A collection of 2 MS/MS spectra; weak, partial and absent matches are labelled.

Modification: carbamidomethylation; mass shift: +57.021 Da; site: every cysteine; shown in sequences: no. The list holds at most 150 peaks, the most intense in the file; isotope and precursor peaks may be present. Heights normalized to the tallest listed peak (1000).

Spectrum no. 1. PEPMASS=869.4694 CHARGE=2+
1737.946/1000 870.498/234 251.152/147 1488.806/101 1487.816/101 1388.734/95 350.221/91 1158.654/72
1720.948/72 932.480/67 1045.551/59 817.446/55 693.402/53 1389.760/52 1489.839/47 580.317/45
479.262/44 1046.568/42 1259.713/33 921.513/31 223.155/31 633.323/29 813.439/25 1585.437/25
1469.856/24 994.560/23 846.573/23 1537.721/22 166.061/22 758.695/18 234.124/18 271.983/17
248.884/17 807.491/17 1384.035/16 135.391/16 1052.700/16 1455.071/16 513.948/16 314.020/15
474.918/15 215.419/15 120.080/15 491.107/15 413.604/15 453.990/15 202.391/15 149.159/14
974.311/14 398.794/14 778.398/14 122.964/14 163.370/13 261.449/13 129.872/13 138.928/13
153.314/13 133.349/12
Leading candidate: unassigned

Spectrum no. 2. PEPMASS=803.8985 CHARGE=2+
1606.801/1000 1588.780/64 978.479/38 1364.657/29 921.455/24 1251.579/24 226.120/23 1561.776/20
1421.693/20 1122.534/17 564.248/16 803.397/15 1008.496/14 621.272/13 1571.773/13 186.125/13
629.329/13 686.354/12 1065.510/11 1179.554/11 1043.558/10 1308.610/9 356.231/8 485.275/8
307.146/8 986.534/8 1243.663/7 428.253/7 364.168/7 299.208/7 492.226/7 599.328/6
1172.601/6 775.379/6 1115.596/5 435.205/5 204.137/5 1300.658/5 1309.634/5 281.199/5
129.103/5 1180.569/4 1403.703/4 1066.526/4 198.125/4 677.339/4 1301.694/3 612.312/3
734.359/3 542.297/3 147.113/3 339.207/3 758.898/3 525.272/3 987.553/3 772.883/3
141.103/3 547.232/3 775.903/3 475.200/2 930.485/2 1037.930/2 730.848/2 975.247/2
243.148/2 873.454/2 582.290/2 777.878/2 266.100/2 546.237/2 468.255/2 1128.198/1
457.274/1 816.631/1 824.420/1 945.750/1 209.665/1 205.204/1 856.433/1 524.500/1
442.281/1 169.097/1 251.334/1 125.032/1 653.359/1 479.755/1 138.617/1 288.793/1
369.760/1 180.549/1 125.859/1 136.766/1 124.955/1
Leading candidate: unassigned

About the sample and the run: Species: Diplonema papillatum. Cleavage enzyme: trypsin. Measured on LTQ Orbitrap Elite. The peak lists were processed by MaxQuant, which moves fragments of known charge to their 1+ m/z.